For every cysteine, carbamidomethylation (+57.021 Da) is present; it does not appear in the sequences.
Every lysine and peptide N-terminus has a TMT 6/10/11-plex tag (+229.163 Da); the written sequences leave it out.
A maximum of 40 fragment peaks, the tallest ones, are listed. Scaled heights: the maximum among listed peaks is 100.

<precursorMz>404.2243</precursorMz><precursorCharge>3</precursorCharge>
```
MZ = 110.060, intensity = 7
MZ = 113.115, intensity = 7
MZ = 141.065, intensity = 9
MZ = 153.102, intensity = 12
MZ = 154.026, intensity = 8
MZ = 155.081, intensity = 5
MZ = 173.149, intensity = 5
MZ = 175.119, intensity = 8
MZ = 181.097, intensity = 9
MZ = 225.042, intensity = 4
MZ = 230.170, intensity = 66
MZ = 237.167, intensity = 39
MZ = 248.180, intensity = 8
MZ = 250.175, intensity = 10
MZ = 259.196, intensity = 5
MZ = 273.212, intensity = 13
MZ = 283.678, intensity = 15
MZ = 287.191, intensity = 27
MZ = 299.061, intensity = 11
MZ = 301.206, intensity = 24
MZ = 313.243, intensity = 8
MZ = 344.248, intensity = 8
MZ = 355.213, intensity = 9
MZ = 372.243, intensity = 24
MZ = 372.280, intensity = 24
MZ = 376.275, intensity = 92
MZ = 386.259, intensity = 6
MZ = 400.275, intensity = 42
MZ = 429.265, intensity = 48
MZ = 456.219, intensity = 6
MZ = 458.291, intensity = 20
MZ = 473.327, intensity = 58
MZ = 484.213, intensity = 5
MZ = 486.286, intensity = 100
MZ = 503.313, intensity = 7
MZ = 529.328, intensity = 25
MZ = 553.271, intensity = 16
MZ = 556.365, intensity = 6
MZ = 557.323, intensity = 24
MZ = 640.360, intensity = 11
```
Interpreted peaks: 376.28: y1, 473.33: y2, 237.17: y2++, 301.21: b1, 372.24: b2, 429.27: b3, 486.29: b4, 557.32: b5, 556.37: y3-H3PO4, 640.36: b6-H3PO4, 273.21: a1, 344.25: a2, 458.29: a4, 529.33: a5, 230.17: intact tag
Potential peptides:
1. AAGGAT(ph)PK, 0.98
Modifications: phosphorylation on T6
Molecular formula: C44[13C]8H90N11[15N]2O17P
Bonds covered: 7 of 7
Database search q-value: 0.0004
Protein match: Histone H1.2 (H1-2, P16403)
Residues: 141-148
Taxon: Homo sapiens
Observed mass: 1209.651 Da
Order taken from the database: none

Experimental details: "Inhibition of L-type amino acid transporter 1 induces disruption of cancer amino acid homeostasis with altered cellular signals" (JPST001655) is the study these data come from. Biological source: Homo sapiens. Proteins were subjected to digestion with trypsin. What were the spectra measured on? Q Exactive.